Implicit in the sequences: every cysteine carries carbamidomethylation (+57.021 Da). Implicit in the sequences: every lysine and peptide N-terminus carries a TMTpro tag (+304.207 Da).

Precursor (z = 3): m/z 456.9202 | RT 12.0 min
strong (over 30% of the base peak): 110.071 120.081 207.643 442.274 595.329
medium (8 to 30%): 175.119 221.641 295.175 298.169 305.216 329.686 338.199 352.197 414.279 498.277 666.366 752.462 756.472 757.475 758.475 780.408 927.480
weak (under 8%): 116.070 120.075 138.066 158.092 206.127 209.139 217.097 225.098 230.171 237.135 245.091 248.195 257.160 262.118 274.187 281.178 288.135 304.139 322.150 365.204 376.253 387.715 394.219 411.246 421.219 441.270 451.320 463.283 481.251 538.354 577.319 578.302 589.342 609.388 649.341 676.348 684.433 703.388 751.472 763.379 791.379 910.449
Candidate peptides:
* HFNAPSHVR, 0.99
Molecular formula: C55[13C]7H94N18[15N]2O15
Theoretical neutral mass: 1367.7383 Da
Precursor mass error: +0.3 ppm
Bonds covered: 8 of 8
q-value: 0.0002
Protein match: Ribosomal protein uL24-like (RPL26L1, Q9UNX3)
Residues: 18-26
Precursor neutral mass: 1367.739 Da
Residues whose order the peaks leave open: none
Peaks accounted for: 175.119: y1, 274.187: y2, 411.246: y3, 206.127: y3++, 498.277: y4, 595.329: y5, 298.169: y5++, 666.366: y6, 780.408: y7, 927.480: y8, 442.274: b1, 221.641: b1++, 589.342: b2, 295.175: b2++, 703.388: b3, 352.197: b3++, 387.715: b4++, 158.092: y1-NH3, 257.160: y2-NH3, 394.219: y3-NH3, 481.251: y4-NH3, 577.319: y5-H2O, 578.302: y5-NH3, 649.341: y6-NH3, 763.379: y7-NH3, 910.449: y8-NH3, 414.279: a1, 209.139: HV-CO internal, 225.098: SH internal, 237.135: HV internal, 262.118: FN internal, 304.139: PSH-H2O internal, 322.150: PSH internal, 421.219: PSHV internal, 110.071: Imm-H, 120.081: Imm-F, 305.216: whole tag

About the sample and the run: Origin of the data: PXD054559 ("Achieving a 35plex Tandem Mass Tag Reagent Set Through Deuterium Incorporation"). The sample was taken from Homo sapiens. The protein sample was treated with trypsin for digestion. Spectra were acquired by HCD fragmentation.